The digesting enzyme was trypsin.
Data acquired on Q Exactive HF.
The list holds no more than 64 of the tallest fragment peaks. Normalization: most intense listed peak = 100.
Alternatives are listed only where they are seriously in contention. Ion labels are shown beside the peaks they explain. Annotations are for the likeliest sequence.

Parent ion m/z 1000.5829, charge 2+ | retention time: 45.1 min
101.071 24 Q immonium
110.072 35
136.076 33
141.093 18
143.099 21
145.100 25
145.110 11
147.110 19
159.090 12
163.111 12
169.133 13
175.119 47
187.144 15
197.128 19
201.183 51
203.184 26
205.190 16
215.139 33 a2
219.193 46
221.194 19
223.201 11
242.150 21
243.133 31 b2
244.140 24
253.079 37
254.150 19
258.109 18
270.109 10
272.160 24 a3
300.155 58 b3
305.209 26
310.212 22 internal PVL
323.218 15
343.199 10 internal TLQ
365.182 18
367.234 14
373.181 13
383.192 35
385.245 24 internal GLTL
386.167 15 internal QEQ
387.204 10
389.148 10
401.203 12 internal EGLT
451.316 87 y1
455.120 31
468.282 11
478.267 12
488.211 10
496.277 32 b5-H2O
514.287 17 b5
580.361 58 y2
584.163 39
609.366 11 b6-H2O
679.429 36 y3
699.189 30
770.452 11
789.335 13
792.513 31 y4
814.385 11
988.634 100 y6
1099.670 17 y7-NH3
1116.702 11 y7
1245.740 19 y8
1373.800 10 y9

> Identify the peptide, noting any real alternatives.
LEGLTLQEQPVLVEK[+304.2054]
Certainty: high
Close rivals: none found

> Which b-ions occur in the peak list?
b2, b3 and b5.

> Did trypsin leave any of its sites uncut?
None.